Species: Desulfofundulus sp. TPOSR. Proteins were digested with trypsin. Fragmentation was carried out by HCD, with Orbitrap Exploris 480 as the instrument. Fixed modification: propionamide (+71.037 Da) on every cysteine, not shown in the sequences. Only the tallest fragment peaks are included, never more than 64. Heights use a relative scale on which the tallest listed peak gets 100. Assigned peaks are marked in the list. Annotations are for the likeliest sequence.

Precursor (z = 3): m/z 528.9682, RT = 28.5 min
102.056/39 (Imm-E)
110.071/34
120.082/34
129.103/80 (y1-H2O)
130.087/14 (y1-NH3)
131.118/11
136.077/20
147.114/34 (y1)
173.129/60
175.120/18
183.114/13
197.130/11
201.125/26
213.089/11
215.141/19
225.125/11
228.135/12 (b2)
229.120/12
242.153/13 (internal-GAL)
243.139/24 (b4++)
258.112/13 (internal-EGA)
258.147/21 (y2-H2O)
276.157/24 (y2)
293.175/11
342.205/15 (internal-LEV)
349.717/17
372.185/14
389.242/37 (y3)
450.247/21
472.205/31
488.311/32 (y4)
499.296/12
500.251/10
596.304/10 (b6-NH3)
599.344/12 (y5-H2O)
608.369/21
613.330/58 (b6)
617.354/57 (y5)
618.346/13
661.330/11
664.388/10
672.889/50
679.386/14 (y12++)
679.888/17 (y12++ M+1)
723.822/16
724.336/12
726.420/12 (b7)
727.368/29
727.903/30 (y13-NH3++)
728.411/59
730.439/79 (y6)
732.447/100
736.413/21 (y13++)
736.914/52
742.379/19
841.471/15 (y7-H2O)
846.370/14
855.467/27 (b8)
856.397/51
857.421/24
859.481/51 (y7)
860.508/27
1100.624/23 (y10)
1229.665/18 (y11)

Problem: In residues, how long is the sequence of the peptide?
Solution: Its length is 14 residues.

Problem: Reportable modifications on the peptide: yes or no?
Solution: No modification to report.

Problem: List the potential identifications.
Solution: INKEGALELEVLEK 99%

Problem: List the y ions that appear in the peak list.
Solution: y1, y2, y3, y4, y5, y6, y7, y10, y11, y12 and y13.

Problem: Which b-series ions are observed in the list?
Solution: b2, b4, b6, b7 and b8.

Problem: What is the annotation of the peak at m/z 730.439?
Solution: The ion y6 accounts for m/z 730.439: the last 6 residues (LEVLEK), charge 1+.